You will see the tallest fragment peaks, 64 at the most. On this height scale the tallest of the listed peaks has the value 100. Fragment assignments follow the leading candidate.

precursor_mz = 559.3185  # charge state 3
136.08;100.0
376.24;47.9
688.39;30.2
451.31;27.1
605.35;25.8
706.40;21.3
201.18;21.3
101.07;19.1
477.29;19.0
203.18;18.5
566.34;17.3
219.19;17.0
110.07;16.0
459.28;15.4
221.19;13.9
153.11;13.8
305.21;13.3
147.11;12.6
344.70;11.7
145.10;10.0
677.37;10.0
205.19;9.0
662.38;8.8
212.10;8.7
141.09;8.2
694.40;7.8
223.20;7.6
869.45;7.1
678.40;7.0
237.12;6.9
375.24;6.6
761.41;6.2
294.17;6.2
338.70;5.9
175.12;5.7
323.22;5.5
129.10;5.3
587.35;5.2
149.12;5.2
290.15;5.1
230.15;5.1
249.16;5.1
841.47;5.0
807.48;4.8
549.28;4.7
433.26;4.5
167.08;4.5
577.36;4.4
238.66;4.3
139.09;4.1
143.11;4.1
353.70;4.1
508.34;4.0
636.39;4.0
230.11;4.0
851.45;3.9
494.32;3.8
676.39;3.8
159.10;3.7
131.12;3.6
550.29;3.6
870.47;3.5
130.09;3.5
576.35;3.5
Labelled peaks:
- immonium Q, 101.07
- immonium Y, 136.08
- int. TQ-H2O, 212.10
- int. TQ, 230.11
- whole tag, 305.21
- y3-H2O 2+, 338.70
- b1, 376.24
- y1, 451.31
- b2-H2O, 459.28
- b2, 477.29
- y2, 566.34
- a3, 577.36
- b3-H2O, 587.35
- b3, 605.35
- y3-H2O, 676.39
- y3-NH3, 677.37
- b4-H2O, 688.39
- y3, 694.40
- b4, 706.40
- y4, 807.48
- b5-H2O, 851.45
- b5, 869.45
Peptide candidates:
1. (itraq8)-ATQTYLQDK(itraq8) 99%
Modified residues: an iTRAQ 8-plex tag on the N-terminus and an iTRAQ 8-plex tag on K9; Chemical formula: C60[13C]14H122N18[15N]2O23; Calculated mass: 1674.9402 Da; Share of listed intensity explained: 57%; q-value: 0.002; Neutral mass: 1674.934 Da

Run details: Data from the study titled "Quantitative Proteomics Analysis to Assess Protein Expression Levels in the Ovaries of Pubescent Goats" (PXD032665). Material from Capra hircus was analysed. Recorded for this sample: strain: Anhui white goat; material: ovary; itraq mix: prepubertal and pubertal ovaries. Enzyme used for proteolysis: trypsin. Acquisition was done on Q Exactive HF.